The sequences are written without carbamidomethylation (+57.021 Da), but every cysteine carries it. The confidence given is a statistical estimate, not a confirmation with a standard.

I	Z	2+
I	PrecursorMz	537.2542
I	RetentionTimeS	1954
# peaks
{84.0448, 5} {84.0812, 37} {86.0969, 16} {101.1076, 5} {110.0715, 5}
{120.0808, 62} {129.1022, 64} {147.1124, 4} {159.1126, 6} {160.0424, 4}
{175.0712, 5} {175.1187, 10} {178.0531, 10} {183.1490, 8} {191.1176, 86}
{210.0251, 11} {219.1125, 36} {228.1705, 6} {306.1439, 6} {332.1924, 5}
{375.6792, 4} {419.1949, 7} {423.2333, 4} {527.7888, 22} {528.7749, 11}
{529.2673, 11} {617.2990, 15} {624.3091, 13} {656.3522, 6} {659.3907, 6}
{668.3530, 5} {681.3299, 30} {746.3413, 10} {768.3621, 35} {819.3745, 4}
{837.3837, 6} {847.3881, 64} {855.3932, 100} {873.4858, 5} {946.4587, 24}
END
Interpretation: AFSSGSNFTR (very high)
Formula: C46H68N14O16 | Backbone bonds with an ion: 6 of 9 | From protein: Zinc finger protein 566 (ZNF566, Q969W8) | Position in protein: 263-272 | Taxon: Homo sapiens | Precursor neutral mass: 1072.494 Da | Residues whose order the peaks leave open: A1-F2, S6-N7, F8-T9
What each peak is:
* 175.1187 = y1
* 423.2333 = y3
* 624.3091 = y5
* 681.3299 = y6
* 768.3621 = y7
* 855.3932 = y8
* 219.1125 = b2
* 306.1439 = b3
* 375.6792 = y7-H2O++
* 837.3837 = y8-H2O
* 419.1949 = y8-H2O++
* 191.1176 = a2
* 175.0712 = internal SS
* 120.0808 = imm(F)

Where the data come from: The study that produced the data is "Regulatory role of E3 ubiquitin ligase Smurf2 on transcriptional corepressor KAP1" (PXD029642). The biological source of the sample is Homo sapiens. The sample: strain: HEK293T; material: cells; genotype: FLAG-KAP1 overexpression. Protein digestion was performed with trypsin. Instrument: Q Exactive, HCD.